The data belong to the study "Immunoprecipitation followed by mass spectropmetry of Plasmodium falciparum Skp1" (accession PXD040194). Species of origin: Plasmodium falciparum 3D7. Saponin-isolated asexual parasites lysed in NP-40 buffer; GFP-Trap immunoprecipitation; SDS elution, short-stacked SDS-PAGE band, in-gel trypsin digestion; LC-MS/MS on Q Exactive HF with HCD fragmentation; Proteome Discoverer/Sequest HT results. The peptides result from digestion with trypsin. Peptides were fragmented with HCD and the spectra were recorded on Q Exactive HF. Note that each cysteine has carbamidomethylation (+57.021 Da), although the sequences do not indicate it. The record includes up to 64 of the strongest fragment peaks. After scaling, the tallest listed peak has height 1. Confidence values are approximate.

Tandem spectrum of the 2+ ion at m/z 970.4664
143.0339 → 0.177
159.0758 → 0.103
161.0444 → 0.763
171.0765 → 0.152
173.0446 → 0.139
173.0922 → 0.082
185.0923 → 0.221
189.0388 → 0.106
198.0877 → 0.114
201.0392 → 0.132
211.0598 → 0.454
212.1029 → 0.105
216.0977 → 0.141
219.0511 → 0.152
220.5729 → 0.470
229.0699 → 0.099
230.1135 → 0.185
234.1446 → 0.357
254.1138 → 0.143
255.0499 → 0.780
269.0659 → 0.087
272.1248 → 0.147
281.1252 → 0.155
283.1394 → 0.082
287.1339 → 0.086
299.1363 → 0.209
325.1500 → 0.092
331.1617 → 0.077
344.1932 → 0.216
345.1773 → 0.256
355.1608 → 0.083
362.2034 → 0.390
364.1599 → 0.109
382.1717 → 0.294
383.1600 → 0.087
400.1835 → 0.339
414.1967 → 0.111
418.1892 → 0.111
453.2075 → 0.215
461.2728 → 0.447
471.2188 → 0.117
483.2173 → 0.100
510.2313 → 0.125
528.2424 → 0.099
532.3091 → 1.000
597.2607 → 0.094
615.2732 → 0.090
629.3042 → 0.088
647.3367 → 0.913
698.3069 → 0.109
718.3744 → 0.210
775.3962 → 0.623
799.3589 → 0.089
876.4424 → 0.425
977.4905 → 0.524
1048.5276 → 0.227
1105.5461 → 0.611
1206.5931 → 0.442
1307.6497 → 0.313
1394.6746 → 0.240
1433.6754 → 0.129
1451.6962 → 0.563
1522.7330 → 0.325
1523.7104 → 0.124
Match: GASTTAGSTTGATTGAN(deam)AVQSK, 99%
Bonds covered: 17 of 21
Organism: Plasmodium falciparum
Explained peaks:
159.0758 internal-AS
173.0922 internal-TA
198.0877 b3-H2O
212.1029 internal-TAG-H2O
216.0977 b3
230.1135 internal-TAG
234.1446 y2
299.1363 b4-H2O
331.1617 internal-TTAG
344.1932 y3-H2O
345.1773 y3-NH3
362.2034 y3
400.1835 b5-H2O
414.1967 internal-N(deam)AVQ
418.1892 b5
461.2728 y4
471.2188 b6-H2O
528.2424 b7-H2O
532.3091 y5
615.2732 b8-H2O
647.3367 y6
718.3744 y7
775.3962 y8
876.4424 y9
977.4905 y10
1048.5276 y11
1105.5461 y12
1206.5931 y13
1307.6497 y14
1394.6746 y15
1433.6754 y16-H2O
1451.6962 y16
1522.7330 y17